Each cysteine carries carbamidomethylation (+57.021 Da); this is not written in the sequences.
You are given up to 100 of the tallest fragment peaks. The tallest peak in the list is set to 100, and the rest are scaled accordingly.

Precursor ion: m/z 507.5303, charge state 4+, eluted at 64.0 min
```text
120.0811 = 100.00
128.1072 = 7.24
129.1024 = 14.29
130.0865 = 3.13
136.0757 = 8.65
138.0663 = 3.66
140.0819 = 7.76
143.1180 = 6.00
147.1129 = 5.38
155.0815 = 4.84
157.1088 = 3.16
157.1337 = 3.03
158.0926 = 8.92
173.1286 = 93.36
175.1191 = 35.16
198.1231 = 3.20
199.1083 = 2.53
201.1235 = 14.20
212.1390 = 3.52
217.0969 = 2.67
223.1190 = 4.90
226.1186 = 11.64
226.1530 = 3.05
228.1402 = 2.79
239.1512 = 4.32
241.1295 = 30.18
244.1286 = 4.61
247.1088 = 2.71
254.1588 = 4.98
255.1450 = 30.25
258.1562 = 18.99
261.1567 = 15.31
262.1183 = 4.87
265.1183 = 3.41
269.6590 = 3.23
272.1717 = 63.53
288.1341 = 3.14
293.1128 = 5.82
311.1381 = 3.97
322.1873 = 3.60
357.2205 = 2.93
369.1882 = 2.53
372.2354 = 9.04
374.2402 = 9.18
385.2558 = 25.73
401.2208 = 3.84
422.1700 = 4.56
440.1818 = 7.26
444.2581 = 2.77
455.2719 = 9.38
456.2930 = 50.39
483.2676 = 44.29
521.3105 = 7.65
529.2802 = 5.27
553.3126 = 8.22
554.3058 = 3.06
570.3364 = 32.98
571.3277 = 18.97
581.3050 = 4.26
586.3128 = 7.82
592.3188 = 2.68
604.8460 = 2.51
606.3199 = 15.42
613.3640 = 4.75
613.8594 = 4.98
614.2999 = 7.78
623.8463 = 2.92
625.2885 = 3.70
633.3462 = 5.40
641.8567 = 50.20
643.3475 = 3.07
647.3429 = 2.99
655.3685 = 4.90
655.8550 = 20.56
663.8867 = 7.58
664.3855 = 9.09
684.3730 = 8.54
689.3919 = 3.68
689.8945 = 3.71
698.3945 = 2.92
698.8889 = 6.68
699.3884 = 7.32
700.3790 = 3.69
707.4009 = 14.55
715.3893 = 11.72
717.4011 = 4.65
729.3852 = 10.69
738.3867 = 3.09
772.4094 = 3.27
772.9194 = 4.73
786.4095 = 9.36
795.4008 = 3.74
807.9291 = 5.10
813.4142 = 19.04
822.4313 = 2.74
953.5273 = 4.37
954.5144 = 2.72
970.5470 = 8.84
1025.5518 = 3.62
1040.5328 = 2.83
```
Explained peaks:
m/z 175.1191: y1+ +R
m/z 272.1717: y2+ +P
m/z 385.2558: y3+ +L
m/z 456.2930: y4+ +A
m/z 570.3364: y5+ +N
m/z 717.4011: y6+ +F
m/z 970.5470: y9+ +PGV
m/z 613.3640: y11++ +VR
m/z 663.8867: y12++ +T
m/z 707.4009: y13++ +S
m/z 772.9194: y14++ +M
m/z 258.1562: b2+ +TR
m/z 483.2676: b4+ +PQ
m/z 529.2802: b9++
m/z 606.3199: b11++ +PG
m/z 655.8550: b12++ +V
m/z 729.3852: b13++ +F
m/z 786.4095: b14++ +N
m/z 157.1088: y1-H2O+
m/z 158.0926: y1-NH3+
m/z 254.1588: y2-H2O+
m/z 255.1450: y2-NH3+
m/z 553.3126: y5-NH3+
m/z 700.3790: y6-NH3+
m/z 953.5273: y9-NH3+
m/z 604.8460: y11-NH3++
m/z 655.3685: y12-NH3++
m/z 698.3945: y13-H2O++
m/z 698.8889: y13-NH3++
m/z 954.5144: y17-H2O++
m/z 241.1295: b2-NH3+
m/z 1040.5328: b9-NH3+
m/z 647.3429: b12-NH3++
m/z 813.4142: b15-NH3++
m/z 455.2719: a4+
m/z 155.0815: int. PG
m/z 173.1286: int. TV-CO
m/z 198.1231: int. PQ-CO
m/z 201.1235: int. TV
m/z 226.1186: int. PQ
m/z 262.1183: int. FN
m/z 401.2208: int. PGVF
m/z 444.2581: int. STVR
m/z 120.0811: imm(F)
m/z 664.3855: y12++ M+1
m/z 699.3884: y13-NH3++ M+1
Top candidate: TRPQMSTVRPGVFNALPR - 99%
Modified residues: none | Calculated mass: 2026.0894 Da | Error: +1.3 ppm | Intensity explained: 70% | Bonds covered: 13 of 17 | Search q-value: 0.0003 | Neutral mass: 2026.092 Da

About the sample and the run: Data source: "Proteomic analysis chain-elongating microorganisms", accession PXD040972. The sample: organism: Clostridium kluyveri-dominated enrichment culture; material: cell pellet; medium: mineral medium. The enzyme used for digestion was trypsin. Recorded with HCD fragmentation (instrument: Q Exactive).